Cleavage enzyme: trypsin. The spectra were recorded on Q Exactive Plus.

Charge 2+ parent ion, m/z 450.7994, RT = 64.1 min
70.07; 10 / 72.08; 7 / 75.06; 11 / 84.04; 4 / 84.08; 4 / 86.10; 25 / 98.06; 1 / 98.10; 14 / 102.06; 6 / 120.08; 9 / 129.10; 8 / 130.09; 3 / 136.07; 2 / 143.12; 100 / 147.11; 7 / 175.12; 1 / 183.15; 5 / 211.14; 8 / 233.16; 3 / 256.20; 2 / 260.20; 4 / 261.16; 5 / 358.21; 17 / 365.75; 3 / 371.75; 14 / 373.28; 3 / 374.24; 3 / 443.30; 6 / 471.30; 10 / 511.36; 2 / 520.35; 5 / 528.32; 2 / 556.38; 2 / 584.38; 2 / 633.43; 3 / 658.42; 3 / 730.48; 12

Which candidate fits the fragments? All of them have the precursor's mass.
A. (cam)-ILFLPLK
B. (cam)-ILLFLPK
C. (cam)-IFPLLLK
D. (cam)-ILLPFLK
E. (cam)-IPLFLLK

Answer E: (cam)-IPLFLLK. Matches (b and y ions) = 4 for A, 3 for B, 6 for C, 4 for D and 8 for E.

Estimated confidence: probable
Fragment ions:
y1	147.11
y2	260.20
y3	373.28
y4	520.35
y5	633.43
y6	730.48
y6^2	365.75
b4	528.32
y1-H2O	129.10
y1-NH3	130.09
a1	143.12
internal PL-CO	183.15
internal PL	211.14
internal LF-CO	233.16
internal LF	261.16
internal PLF	358.21
internal LFL	374.24
internal PLFL	471.30
internal PLFLL	584.38
imm(P)	70.07
imm(K-NH3)	84.08
imm(L/I)	86.10
imm(F)	120.08